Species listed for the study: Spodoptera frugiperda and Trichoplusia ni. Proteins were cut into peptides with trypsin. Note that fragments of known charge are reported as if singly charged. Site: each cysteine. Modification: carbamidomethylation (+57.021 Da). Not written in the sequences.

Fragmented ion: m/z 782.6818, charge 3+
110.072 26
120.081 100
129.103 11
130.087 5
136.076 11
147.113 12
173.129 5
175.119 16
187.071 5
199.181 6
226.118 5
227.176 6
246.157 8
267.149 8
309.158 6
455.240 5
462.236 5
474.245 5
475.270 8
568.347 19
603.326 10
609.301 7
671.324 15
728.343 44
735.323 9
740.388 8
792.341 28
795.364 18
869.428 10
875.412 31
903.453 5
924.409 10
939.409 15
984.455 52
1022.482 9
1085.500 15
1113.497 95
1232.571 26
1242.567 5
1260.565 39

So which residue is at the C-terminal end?
Arginine, written R.

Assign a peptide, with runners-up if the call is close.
{"(pyro)-QILHQHEDEFFFGGGM(ox)QNGR": 0.99}

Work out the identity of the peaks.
{"y1": 175.119, "y4": 474.245, "y7": 735.323, "y8": 792.341, "y9": 939.409, "b4": 475.270, "b5": 603.326, "b6": 740.388, "b7": 869.428, "b8": 984.455, "b9": 1113.497, "b10": 1260.565, "y7-CH4SO": 671.324, "y8-CH4SO": 728.343, "y9-CH4SO": 875.412, "y10-CH4SO": 1022.482, "b10-H2O": 1242.567, "a9": 1085.500, "a10": 1232.571, "int. IL-CO": 199.181, "int. IL": 227.176, "H immonium": 110.072, "F immonium": 120.081}

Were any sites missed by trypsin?
Zero.